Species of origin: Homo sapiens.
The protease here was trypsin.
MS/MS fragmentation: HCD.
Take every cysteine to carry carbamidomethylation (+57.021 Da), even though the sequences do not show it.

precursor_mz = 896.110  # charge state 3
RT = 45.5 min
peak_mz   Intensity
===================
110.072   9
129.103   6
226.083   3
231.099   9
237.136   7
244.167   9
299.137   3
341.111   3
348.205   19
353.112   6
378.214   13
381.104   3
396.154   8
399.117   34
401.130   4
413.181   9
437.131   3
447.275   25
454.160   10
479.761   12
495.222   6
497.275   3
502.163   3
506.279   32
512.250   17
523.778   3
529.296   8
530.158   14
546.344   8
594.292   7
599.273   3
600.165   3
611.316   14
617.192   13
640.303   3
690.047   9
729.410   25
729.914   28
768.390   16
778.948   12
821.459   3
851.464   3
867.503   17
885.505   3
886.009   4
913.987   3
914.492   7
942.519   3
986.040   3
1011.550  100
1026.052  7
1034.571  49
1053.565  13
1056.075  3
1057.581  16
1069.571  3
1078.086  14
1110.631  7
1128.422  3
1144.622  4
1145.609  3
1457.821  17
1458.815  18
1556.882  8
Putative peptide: [+42.0106]-ENDMSPSNNVVPIHVPPTTENKPK, probability 99%
Molecular formula: C115H184N32O40S | Calculated mass: 2685.3068 Da | Protein match: Ras-related protein Rab-11A (RAB11A, P62491) | Residues: 186-209 | Organism: Homo sapiens | Observed mass: 2685.308 Da | Order not fixed by the main ion series: E1-D3, N9-V10, P12-H14, P17-K22, P23-K24
Peak assignments:
| m/z | ion |
|---|---|
| 1011.550 | y9 |
| 1034.571 | y19(2+) |
| 506.279 | y9(2+) |
| 729.914 | y13(2+) M+1 |
| 729.410 | y13(2+) |
| 447.275 | internal VPIH |
| 348.205 | internal PIH |
| 1458.815 | y13 M+1 |
| 1457.821 | y13 |
| 512.250 | internal PSNNV |
| 1078.086 | y20(2+) |
| 611.316 | internal PSNNVV |
| 778.948 | y14(2+) |
| 110.072 | imm H |
| 231.099 | internal TE |
| 413.181 | internal PSNN |
| 244.167 | y2 |
| 1556.882 | y14 |
| 914.492 | y8 |
| 1110.631 | y10 |
| 237.136 | internal HV |
| 1026.052 | y19-NH3(2+) |
| 129.103 | y1-H2O |
| 401.130 | b3 |
| 886.009 | y16(2+) M+1 |
| 986.040 | y18(2+) |
| 497.275 | y9-H2O(2+) |
| 299.137 | internal PSN |
| 885.505 | y16(2+) |
| 942.519 | y17(2+) |
| 1069.571 | y20-NH3(2+) |